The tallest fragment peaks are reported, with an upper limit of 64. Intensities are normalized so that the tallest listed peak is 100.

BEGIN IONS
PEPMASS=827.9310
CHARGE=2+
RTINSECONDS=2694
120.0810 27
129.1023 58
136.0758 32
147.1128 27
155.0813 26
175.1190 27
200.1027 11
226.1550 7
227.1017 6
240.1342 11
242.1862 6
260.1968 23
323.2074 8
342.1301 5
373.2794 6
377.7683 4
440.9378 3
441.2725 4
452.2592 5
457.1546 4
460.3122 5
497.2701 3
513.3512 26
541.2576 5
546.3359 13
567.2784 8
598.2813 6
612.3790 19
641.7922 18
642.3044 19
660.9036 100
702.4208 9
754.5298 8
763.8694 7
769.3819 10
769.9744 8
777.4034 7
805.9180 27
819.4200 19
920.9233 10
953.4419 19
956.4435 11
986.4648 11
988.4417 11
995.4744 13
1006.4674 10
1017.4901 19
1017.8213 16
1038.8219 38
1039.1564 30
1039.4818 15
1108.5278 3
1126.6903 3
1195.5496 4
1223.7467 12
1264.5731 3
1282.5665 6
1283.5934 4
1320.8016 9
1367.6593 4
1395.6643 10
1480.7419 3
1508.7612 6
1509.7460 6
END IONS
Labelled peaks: [(147.1128, "y1"), (260.1968, "y2"), (373.2794, "y3"), (460.3122, "y4"), (702.4208, "y6"), (777.4034, "y13(2+)"), (452.2592, "b4"), (953.4419, "b8"), (541.2576, "b9(2+)"), (1195.5496, "b10"), (598.2813, "b10(2+)"), (1282.5665, "b11"), (641.7922, "b11(2+)"), (1395.6643, "b12"), (1508.7612, "b13"), (129.1023, "y1-H2O"), (242.1862, "y2-H2O"), (1264.5731, "b11-H2O"), (819.4200, "prec-NH3(2+)")]
Best candidate: TPPRWAEDQNSLLK
Confidence in the match: confident
PTMs: none
Formula: C73H115N21O23
Monoisotopic mass: 1653.8475 Da
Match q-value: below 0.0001
From protein: E3 SUMO-protein ligase RanBP2 (Ranbp2, Q9ERU9)
Location: 799-812
Protein's organism: Mus musculus
Observed mass: 1653.847 Da

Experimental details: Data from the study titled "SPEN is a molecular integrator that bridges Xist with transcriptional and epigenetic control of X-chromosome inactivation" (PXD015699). The sample analysed here came from Mus musculus. Experimental condition: material: nuclear extract; extract: GFP-trap immunoprecipitate. Digestion enzyme: trypsin. Instrument used: Q Exactive HF-X. Fragmentation used: HCD.